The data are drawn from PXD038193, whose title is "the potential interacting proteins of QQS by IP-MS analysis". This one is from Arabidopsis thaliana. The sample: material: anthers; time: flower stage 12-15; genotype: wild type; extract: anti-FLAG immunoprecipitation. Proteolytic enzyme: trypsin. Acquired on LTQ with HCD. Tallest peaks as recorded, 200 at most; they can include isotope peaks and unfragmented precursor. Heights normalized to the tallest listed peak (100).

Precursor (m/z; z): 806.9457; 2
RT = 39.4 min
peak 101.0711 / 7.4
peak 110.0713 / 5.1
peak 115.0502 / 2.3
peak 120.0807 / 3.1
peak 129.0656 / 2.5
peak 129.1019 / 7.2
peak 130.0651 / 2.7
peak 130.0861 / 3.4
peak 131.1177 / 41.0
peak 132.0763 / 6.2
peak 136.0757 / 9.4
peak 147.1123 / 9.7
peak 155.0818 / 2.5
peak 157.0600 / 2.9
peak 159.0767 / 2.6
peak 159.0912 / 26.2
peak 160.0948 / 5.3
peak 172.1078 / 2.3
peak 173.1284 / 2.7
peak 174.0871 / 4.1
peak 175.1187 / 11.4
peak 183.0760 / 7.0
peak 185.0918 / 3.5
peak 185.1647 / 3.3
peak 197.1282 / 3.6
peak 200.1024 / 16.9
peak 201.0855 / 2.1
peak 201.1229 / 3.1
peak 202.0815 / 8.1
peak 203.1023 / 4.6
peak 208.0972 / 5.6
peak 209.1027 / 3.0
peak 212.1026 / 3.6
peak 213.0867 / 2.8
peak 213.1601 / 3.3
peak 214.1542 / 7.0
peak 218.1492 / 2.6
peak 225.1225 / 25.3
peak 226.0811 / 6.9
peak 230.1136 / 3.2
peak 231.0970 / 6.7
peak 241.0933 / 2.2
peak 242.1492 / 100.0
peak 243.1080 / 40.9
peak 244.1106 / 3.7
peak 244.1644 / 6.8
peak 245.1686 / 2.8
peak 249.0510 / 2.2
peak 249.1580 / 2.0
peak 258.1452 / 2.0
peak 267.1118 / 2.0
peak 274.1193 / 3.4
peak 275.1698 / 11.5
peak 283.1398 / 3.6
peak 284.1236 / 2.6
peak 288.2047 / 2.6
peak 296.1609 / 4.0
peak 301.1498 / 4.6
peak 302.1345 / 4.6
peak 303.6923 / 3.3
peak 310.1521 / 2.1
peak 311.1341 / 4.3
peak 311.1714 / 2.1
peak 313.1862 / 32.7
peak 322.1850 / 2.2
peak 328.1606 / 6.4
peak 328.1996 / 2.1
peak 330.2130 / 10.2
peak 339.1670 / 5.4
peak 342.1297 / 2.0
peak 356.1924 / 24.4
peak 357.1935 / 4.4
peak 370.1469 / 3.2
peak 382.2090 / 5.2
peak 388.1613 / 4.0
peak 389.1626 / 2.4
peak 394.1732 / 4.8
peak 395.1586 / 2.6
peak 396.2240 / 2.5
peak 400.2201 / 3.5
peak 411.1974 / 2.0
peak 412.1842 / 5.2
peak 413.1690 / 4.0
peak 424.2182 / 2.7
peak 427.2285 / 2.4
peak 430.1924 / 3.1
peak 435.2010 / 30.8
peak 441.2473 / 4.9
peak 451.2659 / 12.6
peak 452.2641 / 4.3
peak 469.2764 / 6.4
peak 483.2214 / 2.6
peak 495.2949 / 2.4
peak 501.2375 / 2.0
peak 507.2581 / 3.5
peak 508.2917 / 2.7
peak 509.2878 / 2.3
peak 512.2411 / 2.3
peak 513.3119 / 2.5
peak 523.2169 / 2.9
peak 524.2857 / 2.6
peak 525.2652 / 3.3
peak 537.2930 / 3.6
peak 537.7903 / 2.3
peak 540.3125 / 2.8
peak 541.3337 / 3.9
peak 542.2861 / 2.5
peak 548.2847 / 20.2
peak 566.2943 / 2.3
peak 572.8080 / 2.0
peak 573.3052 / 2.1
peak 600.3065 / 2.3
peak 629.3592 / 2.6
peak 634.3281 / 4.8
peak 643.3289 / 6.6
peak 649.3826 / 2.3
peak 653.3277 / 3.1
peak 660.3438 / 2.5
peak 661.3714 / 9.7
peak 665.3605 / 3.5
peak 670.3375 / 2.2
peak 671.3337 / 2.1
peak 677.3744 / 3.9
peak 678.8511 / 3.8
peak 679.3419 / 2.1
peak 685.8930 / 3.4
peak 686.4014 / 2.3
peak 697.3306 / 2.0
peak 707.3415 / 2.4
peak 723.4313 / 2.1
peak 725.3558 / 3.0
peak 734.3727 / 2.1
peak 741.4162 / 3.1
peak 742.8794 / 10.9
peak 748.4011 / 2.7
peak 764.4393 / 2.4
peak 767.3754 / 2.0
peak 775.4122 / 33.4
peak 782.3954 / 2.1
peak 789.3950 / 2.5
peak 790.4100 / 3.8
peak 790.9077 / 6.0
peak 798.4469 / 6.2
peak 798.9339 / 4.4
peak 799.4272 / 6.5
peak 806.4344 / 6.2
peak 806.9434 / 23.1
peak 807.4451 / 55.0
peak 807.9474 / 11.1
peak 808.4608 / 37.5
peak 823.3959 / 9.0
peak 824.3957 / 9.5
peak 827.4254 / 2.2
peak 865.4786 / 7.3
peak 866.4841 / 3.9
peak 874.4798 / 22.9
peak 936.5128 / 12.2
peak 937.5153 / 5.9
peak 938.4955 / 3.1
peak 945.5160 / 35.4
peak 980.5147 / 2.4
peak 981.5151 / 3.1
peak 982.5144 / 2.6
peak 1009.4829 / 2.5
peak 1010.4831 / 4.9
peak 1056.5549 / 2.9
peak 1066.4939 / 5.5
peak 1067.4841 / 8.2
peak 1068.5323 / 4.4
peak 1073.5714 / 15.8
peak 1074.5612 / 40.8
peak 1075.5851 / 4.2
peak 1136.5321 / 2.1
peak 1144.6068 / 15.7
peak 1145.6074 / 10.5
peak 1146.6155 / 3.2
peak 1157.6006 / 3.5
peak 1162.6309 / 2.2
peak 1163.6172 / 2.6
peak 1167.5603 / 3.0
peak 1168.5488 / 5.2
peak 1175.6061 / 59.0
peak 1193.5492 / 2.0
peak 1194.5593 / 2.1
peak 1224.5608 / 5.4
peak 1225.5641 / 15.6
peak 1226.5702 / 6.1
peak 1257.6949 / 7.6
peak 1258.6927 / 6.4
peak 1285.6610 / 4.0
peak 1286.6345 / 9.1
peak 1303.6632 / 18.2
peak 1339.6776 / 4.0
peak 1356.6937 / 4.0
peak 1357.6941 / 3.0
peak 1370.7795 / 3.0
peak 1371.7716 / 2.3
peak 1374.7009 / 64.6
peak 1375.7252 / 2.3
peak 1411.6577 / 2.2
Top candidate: NQLLAHATVVDLYR
Probability: 99%
PTMs: none | Calculated monoisotopic mass: 1611.8733 Da | Explained intensity: 20% | Neutral mass: 1611.877 Da | Specificity: one end was not made by the enzyme | Order taken from the database: N1-Q2, T8-V9, L12-Y13
Annotation: immonium Q 101.0711, immonium H 110.0713, immonium Y 136.0757, y1 175.1187, b2-NH3 226.0811, b2 243.1080, b2+i 244.1106, a3 328.1996, b3-NH3 339.1670, b3 356.1924, b3+i 357.1935, y3 451.2659, b4 469.2764, y9^2 537.2930, y9^2+i 537.7903, b5 540.3125, y4-H2O 548.2847, y4 566.2943, y10^2 572.8080, b11-NH3^2 573.3052, b6-NH3 660.3438, y5 665.3605, b6 677.3744, y12^2 685.8930, prec^2 806.9434, y7 865.4786, y7+i 866.4841, y8 936.5128, y8+i 937.5153, y9-NH3 1056.5549, y9 1073.5714, y10 1144.6068, y10+i 1145.6074, y10+2i 1146.6155, b11 1162.6309, y11 1257.6949, y11+i 1258.6927, y12 1370.7795, y12+i 1371.7716